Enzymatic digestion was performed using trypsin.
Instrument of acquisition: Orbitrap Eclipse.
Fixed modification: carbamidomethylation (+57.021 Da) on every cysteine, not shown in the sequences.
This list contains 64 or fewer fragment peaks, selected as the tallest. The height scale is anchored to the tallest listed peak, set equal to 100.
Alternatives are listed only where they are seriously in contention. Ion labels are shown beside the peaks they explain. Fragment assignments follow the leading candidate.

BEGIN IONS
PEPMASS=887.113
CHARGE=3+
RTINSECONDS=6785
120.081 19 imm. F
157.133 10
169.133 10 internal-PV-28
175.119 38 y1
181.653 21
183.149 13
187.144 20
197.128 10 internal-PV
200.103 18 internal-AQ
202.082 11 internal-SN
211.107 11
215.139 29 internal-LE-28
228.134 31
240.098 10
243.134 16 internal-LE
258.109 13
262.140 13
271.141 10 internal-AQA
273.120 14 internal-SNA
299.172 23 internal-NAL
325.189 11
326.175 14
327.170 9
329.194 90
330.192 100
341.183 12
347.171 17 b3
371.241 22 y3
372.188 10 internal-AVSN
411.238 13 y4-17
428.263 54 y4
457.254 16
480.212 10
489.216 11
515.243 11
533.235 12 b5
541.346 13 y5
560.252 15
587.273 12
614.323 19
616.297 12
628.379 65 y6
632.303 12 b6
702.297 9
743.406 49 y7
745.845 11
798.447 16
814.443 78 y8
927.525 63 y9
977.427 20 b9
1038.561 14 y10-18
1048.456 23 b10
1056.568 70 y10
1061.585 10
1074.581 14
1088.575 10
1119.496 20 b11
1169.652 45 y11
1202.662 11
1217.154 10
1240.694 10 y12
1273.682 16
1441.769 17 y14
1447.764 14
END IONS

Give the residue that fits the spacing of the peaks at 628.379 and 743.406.
The residue matching the gap of 115.027 is aspartate (D), residue mass 115.027.

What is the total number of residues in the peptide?
Length: 26 residues.

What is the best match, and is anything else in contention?
FAQADVTDEAAVSNALELADSLGPVR
Confidence: 99%
Next best: none found

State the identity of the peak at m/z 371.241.
m/z 371.241: y3, the last 3 residues (PVR), charge 1+.

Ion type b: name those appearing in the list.
b3, b5, b6, b9, b10 and b11.

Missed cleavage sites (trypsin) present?
Missed sites: 0.

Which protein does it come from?
Uncharacterized oxidoreductase Rv1144 (Rv1144, P9WGQ7), residues 52 to 77.